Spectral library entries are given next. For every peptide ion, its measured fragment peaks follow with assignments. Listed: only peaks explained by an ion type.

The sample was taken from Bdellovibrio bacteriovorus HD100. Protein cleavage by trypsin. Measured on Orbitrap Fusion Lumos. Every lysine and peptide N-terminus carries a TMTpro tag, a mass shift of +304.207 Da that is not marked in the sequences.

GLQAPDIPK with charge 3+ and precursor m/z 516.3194
213.087 33 internal-PD
274.690 32 y2(2+)
284.123 6 internal-APD
305.214 8 tag ion
326.171 3 internal-PDI
362.236 13 b1
447.324 4 a2
451.320 61 y1
475.319 26 b2
548.372 100 y2
575.383 7 a3
603.378 51 b3
646.419 7 a4
674.415 45 b4
776.481 2 y4
873.534 3 y5
886.494 35 b6
999.582 1 b7
Confidence in the match: 0.99

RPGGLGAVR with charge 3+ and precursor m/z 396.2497
175.119 35 y1
212.103 3 internal-PGG
231.161 8 b1(2+)
257.160 7 y2-17
271.174 4 b2-17(2+)
328.196 7 y3-17
363.716 15 y8(2+)
402.245 31 y4
421.762 11 b6(2+)
453.244 5 internal-PGGLGA
457.280 32 b7(2+)
572.352 14 y6
629.372 20 y7
655.384 16 b4-17
709.403 5 y8-17
726.425 100 y8
885.556 3 a7
913.556 4 b7
Confidence in the match: 0.99

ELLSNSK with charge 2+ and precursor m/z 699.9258
305.215 67 tag ion
434.257 79 b1
451.319 100 y1
538.352 22 y2
547.341 52 b2
652.398 36 y3
660.424 63 b3
691.409 44 precursor-17(2+)
739.430 71 y4
747.456 27 b4
852.513 40 y5
861.503 21 b5
948.533 19 b6
965.593 36 y6
Confidence in the match: 0.99

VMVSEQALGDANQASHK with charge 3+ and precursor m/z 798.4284
217.082 8 internal-SE
243.108 7 internal-NQ
258.108 7 internal-EQ
294.693 28 y2(2+)
305.214 26 tag ion
314.146 7 internal-ANQ
338.209 17 y3(2+)
345.140 17 internal-SEQ
373.727 13 y4(2+)
376.287 15 a1
404.282 61 b1
429.245 13 y5-17(2+)
451.319 87 y1
494.778 19 y6(2+)
521.782 7 y7-17(2+)
530.297 22 y7(2+)
535.323 55 b2
587.809 6 y8(2+)
588.378 64 y2
606.395 8 a3
616.320 16 y9(2+)
634.391 100 b3
657.400 6 y3-18
672.862 8 y10(2+)
675.410 79 y3
703.416 14 b4-18
721.423 45 b4
746.447 55 y4
792.756 20 precursor-17(3+)
793.089 32 precursor-17(3+) iso1
832.456 9 b5-18
850.465 49 b5
857.482 12 y5-17
874.504 11 y5
978.524 48 b6
988.549 19 y6
1049.561 60 b7
1059.586 16 y7
1162.646 25 b8
1214.616 7 y9-17
1219.662 6 b9
1231.633 37 y9
1334.692 20 b10
1344.718 13 y10
1405.733 7 b11
1406.729 7 b11 iso1
1415.761 7 y11
Confidence in the match: 0.99